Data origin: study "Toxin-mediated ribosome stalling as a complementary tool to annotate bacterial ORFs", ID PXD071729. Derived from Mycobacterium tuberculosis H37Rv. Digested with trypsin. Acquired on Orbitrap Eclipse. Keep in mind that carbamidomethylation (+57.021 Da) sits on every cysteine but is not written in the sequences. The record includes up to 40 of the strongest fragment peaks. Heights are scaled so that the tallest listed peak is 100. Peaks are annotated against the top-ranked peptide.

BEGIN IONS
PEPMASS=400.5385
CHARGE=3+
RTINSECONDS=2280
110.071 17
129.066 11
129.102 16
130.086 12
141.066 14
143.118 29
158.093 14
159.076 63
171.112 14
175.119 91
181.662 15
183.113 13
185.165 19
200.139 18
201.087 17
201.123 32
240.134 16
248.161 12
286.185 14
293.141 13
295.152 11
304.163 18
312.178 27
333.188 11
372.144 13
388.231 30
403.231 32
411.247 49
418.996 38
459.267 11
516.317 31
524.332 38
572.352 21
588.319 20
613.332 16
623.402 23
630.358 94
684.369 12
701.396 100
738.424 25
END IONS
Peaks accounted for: 175.119 (y1) | 312.178 (y2) | 411.247 (y3) | 524.332 (y4) | 623.402 (y5) | 738.424 (y6) | 158.093 (y1-NH3) | 295.152 (y2-NH3) | 159.076 (a2) | 110.071 (imm. H)
Suggested sequence: DASSTDVIVHR
Chance of being right: 0.99
Other contenders: none
PTMs: none
Molecular formula: C49H82N16O19
Calculated mass: 1198.5942 Da
Error: -0.5 ppm
Bonds covered: 6 of 10
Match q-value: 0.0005
Neutral mass: 1198.594 Da
Order taken from the database: D1-T5
Probable co-eluting peptide: VANLVER (2+), giving 171.112 (b2) | 304.163 (y2) | 403.231 (y3) | 516.317 (y4) | 630.358 (y5) | 701.396 (y6)